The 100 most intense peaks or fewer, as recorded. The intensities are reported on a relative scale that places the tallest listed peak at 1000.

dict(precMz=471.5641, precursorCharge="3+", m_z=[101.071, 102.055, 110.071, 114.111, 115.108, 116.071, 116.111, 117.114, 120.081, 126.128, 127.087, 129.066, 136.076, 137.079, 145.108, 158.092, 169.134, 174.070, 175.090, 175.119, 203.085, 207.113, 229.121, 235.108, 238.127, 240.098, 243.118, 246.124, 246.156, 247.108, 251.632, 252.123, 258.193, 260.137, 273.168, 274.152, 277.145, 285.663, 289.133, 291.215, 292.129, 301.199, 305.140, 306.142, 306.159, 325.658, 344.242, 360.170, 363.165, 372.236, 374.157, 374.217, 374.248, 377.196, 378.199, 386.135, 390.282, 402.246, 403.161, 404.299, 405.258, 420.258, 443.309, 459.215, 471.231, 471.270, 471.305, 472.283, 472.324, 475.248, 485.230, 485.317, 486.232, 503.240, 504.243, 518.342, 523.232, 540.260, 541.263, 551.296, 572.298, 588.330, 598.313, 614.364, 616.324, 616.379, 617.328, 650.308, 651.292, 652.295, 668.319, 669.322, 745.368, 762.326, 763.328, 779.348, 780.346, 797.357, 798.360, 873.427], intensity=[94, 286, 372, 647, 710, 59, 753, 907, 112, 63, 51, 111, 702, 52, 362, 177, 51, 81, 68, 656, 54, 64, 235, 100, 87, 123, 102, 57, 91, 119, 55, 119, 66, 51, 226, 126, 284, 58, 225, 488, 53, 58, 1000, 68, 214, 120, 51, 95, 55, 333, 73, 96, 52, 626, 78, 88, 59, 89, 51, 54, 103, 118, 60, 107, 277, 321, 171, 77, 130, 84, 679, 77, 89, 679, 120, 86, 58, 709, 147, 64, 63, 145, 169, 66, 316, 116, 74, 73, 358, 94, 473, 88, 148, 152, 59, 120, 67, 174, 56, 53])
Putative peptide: [+144.1021]-C[+57.0215]PTLEQYAMR 0.99
PTMs: an iTRAQ 4-plex tag on the N-terminus and carbamidomethylation on C1
Molecular formula: C57[13C]3H97N16[15N]O18S2
Monoisotopic mass: 1411.6710 Da
Matched intensity: 68%
Backbone bonds with an ion: 8 of 9
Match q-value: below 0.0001
From protein: T-complex protein 1 subunit epsilon (Cct5, P80316)
Protein positions: 440-449
Peak assignments:
| m/z | ion |
|---|---|
| 175.119 | y1 +R |
| 306.159 | y2 +M |
| 377.196 | y3 +A |
| 540.260 | y4 +Y |
| 668.319 | y5 +Q |
| 797.357 | y6 +E |
| 305.140 | b1 +[+144.1021]-C[+57.0215] |
| 503.240 | b3 +PT |
| 616.324 | b4 +L |
| 745.368 | b5 +E |
| 873.427 | b6 +Q |
| 158.092 | y1-NH3 |
| 289.133 | y2-NH3 |
| 360.170 | y3-NH3 |
| 523.232 | y4-NH3 |
| 651.292 | y5-NH3 |
| 779.348 | y6-H2O |
| 485.230 | b3-H2O |
| 598.313 | b4-H2O |
| 277.145 | a1 |
| 475.248 | a3 |
| 588.330 | a4 |
| 175.090 | int. AM-CO |
| 203.085 | int. AM |
| 207.113 | int. YA-CO |
| 235.108 | int. YA |
| 292.129 | int. QY |
| 363.165 | int. QYA |
| 101.071 | Q immonium |
| 102.055 | E immonium |
| 136.076 | Y immonium |
| 145.108 | cleaved tag |
| 114.111 | tag reporter |
| 115.108 | tag reporter |
| 116.111 | tag reporter |
| 117.114 | tag reporter |
| 137.079 | Y immonium iso1 |
| 306.142 | b1 iso1 |
| 378.199 | y3 iso1 |
| 486.232 | b3-H2O iso1 |
| 504.243 | b3 iso1 |
| 541.263 | y4 iso1 |
| 617.328 | b4 iso1 |
| 652.295 | y5-NH3 iso1 |
| 669.322 | y5 iso1 |
| 780.346 | y6-H2O iso1 |
| 798.360 | y6 iso1 |

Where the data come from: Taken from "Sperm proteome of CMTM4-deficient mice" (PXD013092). Species of origin: Mus musculus. The proteins were cleaved with trypsin. The mass spectrometer was Q Exactive.